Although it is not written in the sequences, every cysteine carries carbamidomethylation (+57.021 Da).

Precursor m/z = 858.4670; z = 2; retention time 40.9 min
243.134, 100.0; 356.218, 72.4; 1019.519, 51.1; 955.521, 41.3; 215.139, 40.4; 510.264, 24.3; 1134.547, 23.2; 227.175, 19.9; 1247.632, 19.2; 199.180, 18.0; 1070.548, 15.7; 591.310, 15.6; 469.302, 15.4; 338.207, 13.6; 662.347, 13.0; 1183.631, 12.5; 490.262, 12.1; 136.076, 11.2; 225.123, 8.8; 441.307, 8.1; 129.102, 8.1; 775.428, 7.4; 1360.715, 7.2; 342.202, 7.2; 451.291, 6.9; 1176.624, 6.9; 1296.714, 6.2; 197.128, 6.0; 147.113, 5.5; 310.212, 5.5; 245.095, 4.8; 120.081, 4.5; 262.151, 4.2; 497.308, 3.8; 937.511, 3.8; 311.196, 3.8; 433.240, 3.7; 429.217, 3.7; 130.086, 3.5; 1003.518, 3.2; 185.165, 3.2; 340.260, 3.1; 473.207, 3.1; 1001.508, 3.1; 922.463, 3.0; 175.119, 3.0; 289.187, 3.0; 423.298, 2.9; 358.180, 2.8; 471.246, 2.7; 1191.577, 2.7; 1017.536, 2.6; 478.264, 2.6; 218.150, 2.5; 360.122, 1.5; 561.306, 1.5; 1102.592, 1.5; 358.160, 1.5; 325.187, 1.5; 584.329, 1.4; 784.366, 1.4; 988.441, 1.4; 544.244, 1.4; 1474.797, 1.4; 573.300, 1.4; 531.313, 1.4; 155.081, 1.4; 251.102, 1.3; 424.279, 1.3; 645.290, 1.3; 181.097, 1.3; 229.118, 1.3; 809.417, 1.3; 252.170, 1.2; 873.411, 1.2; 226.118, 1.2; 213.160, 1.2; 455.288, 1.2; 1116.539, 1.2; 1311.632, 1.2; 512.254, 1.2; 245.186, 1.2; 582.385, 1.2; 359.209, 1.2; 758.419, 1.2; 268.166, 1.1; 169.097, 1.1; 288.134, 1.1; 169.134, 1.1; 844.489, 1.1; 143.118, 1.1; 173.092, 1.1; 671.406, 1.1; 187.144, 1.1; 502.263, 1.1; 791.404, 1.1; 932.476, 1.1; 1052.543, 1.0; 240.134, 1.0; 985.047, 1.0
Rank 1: ELIILDPM[Oxidation]LATGGSAAK 99%
PTMs: oxidation on M8; Chemical formula: C75H130N18O25S; Monoisotopic mass: 1714.9175 Da; Precursor mass error: +1.1 ppm; Intensity explained: 84%; Backbone bonds with an ion: 14 of 16; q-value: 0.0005; From protein: Uracil phosphoribosyltransferase (upp, F4LR97); Organism: Tepidanaerobacter acetatoxydans; Precursor neutral mass: 1714.919 Da; Residues whose order the peaks leave open: E1-L2, G13-S14
Labelled peaks: y_1 +K 147.11 | y_2 +A 218.15 | y_3 +A 289.19 | y_5 +GS 433.24 | y_6 +G 490.26 | y_7 +T 591.31 | y_8 +A 662.35 | y_9 +L 775.43 | y_10 +M[Oxidation] 922.46 | y_11 +P 1019.52 | y_11^2 510.26 | y_12 +D 1134.55 | y_13 +L 1247.63 | y_14 +I 1360.72 | b_2 +EL 243.13 | b_3 +I 356.22 | b_4 +I 469.30 | b_5 +L 582.39 | y_1-18 129.10 | y_1-17 130.09 | y_7-18 573.30 | y_11-64 955.52 | y_11-18 1001.51 | y_11-64^2 478.26 | y_12-64 1070.55 | y_12-18 1116.54 | y_13-64 1183.63 | y_14-64 1296.71 | b_2-18 225.12 | b_3-18 338.21 | b_4-18 451.29 | a_2 215.14 | a_4 441.31 | internal AT-18 155.08 | internal AT 173.09 | internal LI-28 199.18 | internal LI 227.18 | internal LD 229.12 | internal PM[Oxidation] 245.10 | internal LII 340.26 | internal ILD 342.20 | internal PM[Oxidation]L 358.18 | internal DPM[Oxidation] 360.12 | internal PM[Oxidation]LA 429.22 | internal IILD 455.29 | internal LDPM[Oxidation] 473.21

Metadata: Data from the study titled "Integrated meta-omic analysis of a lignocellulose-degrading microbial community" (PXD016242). Sample conditions: organism: SEM1b microbial consortium (Ruminiclostridium thermocellum, Coprothermobacter proteolyticus, Methanothermobacter thermautotrophicus and others); material: cells from culture; medium: spruce cellulose medium; time: 13 h. The peptides come from proteins digested with trypsin. Instrument = Q Exactive; fragmentation = HCD.